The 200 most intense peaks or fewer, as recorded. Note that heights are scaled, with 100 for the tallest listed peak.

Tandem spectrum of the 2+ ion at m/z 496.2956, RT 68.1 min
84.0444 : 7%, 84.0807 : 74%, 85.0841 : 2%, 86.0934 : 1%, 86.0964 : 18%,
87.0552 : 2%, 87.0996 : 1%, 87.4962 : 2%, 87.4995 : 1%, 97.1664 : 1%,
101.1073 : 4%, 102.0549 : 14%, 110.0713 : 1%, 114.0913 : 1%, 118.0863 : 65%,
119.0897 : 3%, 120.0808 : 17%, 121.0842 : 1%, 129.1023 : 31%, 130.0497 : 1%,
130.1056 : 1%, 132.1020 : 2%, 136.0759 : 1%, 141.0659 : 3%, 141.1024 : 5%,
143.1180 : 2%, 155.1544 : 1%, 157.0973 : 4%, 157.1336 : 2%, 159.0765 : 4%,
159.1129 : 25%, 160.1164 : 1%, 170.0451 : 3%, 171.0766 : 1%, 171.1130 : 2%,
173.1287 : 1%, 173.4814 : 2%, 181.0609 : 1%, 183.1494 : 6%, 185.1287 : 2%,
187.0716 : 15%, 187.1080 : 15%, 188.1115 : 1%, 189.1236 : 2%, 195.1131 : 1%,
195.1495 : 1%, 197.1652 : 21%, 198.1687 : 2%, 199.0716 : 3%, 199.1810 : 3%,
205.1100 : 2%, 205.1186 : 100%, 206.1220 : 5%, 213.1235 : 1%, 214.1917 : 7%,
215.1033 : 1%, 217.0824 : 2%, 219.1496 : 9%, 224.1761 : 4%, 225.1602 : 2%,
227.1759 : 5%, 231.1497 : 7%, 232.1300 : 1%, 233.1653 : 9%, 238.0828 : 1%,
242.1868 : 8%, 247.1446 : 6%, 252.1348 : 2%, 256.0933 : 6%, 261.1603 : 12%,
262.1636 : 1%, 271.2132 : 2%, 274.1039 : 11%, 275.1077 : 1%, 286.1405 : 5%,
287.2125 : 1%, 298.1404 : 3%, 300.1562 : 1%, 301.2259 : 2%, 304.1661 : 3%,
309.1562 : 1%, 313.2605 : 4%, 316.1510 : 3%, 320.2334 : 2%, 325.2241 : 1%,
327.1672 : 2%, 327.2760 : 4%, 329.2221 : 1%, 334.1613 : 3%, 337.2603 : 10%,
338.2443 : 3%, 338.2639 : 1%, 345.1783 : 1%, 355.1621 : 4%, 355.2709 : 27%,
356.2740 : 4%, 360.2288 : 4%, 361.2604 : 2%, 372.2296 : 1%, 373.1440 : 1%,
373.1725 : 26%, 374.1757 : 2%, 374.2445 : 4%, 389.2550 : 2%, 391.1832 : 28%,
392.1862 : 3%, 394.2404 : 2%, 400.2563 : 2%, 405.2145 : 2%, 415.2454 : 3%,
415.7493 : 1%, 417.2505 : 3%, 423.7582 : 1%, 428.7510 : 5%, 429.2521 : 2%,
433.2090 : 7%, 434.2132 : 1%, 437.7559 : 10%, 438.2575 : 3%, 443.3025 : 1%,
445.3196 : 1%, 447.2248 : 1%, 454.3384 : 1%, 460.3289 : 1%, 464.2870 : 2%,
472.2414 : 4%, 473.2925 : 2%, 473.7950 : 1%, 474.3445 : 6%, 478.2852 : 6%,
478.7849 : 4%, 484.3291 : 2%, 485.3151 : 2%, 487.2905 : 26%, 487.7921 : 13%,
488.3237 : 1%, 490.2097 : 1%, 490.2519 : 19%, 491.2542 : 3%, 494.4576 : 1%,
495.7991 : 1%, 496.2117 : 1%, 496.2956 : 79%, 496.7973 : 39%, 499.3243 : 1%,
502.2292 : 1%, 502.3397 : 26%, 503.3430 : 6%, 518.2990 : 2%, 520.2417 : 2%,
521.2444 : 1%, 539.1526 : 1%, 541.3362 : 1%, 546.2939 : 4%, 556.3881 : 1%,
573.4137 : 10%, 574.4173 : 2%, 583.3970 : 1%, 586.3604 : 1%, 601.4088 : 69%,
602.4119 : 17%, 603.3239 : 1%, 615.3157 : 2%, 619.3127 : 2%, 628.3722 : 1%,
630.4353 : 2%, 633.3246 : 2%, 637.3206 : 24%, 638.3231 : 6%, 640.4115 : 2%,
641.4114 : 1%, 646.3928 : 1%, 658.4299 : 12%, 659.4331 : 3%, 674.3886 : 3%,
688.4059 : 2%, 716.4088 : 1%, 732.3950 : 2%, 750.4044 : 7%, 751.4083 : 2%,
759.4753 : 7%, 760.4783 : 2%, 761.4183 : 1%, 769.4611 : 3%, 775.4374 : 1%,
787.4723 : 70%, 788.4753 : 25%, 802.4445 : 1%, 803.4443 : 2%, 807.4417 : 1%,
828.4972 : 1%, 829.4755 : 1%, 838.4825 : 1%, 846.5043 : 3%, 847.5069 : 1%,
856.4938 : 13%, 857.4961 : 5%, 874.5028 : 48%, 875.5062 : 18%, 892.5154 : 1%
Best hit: KILFVGESV [firm, 99%]
Precursor error: +1.7 ppm
Precursor neutral mass: 990.577 Da
Fragment assignments:
m/z 118.0863: y(1)+
m/z 205.1186: y(2)+
m/z 334.1613: y(3)+
m/z 391.1832: y(4)+
m/z 490.2519: y(5)+
m/z 637.3206: y(6)+
m/z 750.4044: y(7)+
m/z 242.1868: b(2)+
m/z 355.2709: b(3)+
m/z 502.3397: b(4)+
m/z 601.4088: b(5)+
m/z 658.4299: b(6)+
m/z 787.4723: b(7)+
m/z 394.2404: b(7)++
m/z 874.5028: b(8)+
m/z 437.7559: b(8)++
m/z 187.1080: y(2)-H2O+
m/z 316.1510: y(3)-H2O+
m/z 373.1725: y(4)-H2O+
m/z 472.2414: y(5)-H2O+
m/z 619.3127: y(6)-H2O+
m/z 732.3950: y(7)-H2O+
m/z 224.1761: b(2)-H2O+
m/z 225.1602: b(2)-NH3+
m/z 337.2603: b(3)-H2O+
m/z 338.2443: b(3)-NH3+
m/z 484.3291: b(4)-H2O+
m/z 485.3151: b(4)-NH3+
m/z 583.3970: b(5)-H2O+
m/z 769.4611: b(7)-H2O+
m/z 856.4938: b(8)-H2O+
m/z 428.7510: b(8)-H2O++
m/z 101.1073: a(1)+
m/z 214.1917: a(2)+
m/z 327.2760: a(3)+
m/z 474.3445: a(4)+
m/z 573.4137: a(5)+
m/z 630.4353: a(6)+
m/z 759.4753: a(7)+
m/z 846.5043: a(8)+
m/z 487.2905: parent-H2O++
m/z 496.2956: parent++
m/z 129.1023: internal-VG-CO
m/z 157.0973: internal-VG
m/z 159.0765: internal-GE-CO
m/z 187.0716: internal-GE
m/z 199.0716: internal-ES-H2O
m/z 199.1810: internal-IL-CO
m/z 217.0824: internal-ES
m/z 219.1496: internal-FV-CO
m/z 227.1759: internal-IL
m/z 233.1653: internal-LF-CO
m/z 247.1446: internal-FV
m/z 256.0933: internal-GES-H2O
m/z 261.1603: internal-LF
m/z 274.1039: internal-GES
m/z 286.1405: internal-VGE
m/z 304.1661: internal-FVG
m/z 360.2288: internal-LFV
m/z 374.2445: internal-ILF
m/z 417.2505: internal-LFVG
m/z 433.2090: internal-FVGE
m/z 84.0444: E-H2O immonium
m/z 84.0807: K-NH3 immonium
m/z 86.0964: L/I immonium
m/z 102.0549: E immonium
m/z 120.0808: F immonium
m/z 85.0841: K-NH3 immonium iso1
m/z 87.0996: L/I immonium iso1
m/z 119.0897: y(1)+ iso1
m/z 121.0842: F immonium iso1
m/z 130.1056: internal-VG-CO iso1
m/z 188.1115: y(2)-H2O+ iso1
m/z 206.1220: y(2)+ iso1
m/z 262.1636: internal-LF iso1
m/z 275.1077: internal-GES iso1
m/z 338.2639: b(3)-H2O+ iso1
m/z 356.2740: b(3)+ iso1
m/z 374.1757: y(4)-H2O+ iso1
m/z 392.1862: y(4)+ iso1
m/z 429.2521: b(8)-H2O++ iso1
m/z 434.2132: internal-FVGE iso1
m/z 438.2575: b(8)++ iso1
m/z 487.7921: parent-H2O++ iso1
m/z 491.2542: y(5)+ iso1
m/z 496.7973: parent++ iso1
m/z 503.3430: b(4)+ iso1
m/z 574.4173: a(5)+ iso1
m/z 602.4119: b(5)+ iso1
m/z 638.3231: y(6)+ iso1
m/z 659.4331: b(6)+ iso1
m/z 751.4083: y(7)+ iso1
m/z 760.4783: a(7)+ iso1
m/z 788.4753: b(7)+ iso1
m/z 847.5069: a(8)+ iso1
m/z 857.4961: b(8)-H2O+ iso1
m/z 875.5062: b(8)+ iso1

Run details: Source organism: Homo sapiens. Conditions of this sample: run type: fraction series; strain: SK-N-MC expressing HLA-A*02:01; material: cells; health: Ewing sarcoma; treatment: interferon gamma; dose: 100 IU/mL; time: 24 h; extract: HLA class I peptides (bb7.2 immunoprecipitation); fraction: 3. These peptides were analyzed without prior protease digestion. Instrument: Orbitrap Fusion; fragmentation: HCD.